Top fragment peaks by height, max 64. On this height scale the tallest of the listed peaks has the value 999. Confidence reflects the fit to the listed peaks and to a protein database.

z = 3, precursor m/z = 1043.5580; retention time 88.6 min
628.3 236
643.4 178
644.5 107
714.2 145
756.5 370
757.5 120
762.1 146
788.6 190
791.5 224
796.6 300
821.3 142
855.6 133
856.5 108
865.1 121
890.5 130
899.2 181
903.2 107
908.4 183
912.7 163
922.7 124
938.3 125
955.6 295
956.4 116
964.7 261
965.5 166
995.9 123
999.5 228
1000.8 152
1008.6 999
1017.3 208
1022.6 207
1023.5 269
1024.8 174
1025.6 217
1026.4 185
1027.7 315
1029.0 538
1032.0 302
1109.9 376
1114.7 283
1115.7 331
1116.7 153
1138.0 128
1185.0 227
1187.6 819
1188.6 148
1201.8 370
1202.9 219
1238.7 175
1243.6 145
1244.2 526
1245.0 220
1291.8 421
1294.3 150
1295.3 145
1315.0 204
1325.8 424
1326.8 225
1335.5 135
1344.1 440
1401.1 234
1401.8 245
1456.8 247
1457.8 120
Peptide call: (cam)-KYRIPADVDPLTITSSLSSDGVLTVNGPR (prob. 30%); K(cam)YRIPADVDPLTITSSLSSDGVLTVNGPR (prob. 20%); KYRIPAD(cam)VDPLTITSSLSSDGVLTVNGPR (prob. 15%); KYRIPADVD(cam)PLTITSSLSSDGVLTVNGPR (prob. 10%)
These differ only in where the modification sits.
Neutral mass: 3127.652 Da
Identified fragments, taking the likeliest candidate:
m/z 643.4: y6
m/z 756.5: y7
m/z 855.6: y8
m/z 912.7: y9
m/z 1027.7: y10
m/z 1114.7: y11
m/z 1201.8: y12
m/z 1401.8: y14
m/z 1115.7: b9
m/z 1325.8: b11
m/z 714.2: b12^2+
m/z 821.3: b14^2+
m/z 964.7: b17^2+
m/z 1138.0: b21^2+
m/z 1187.6: b22^2+
m/z 1294.3: b24^2+
m/z 1344.1: b25^2+
m/z 1401.1: b26^2+
m/z 899.2: b16-H2O^2+
m/z 955.6: b17-H2O^2+
m/z 757.5: y7 M+1
m/z 1116.7: b9 M+1
m/z 1202.9: y12 M+1
m/z 1326.8: b11 M+1

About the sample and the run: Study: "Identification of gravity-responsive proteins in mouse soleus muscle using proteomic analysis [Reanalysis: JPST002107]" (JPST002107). The material is from Mus musculus. Sample details: strain: C57BL/6J; material: soleus muscle; treatment: hypergravity. The proteins underwent trypsin digestion. The instrument in this experiment was LTQ Orbitrap Elite. Fragment m/z values are accurate only to about 0.5.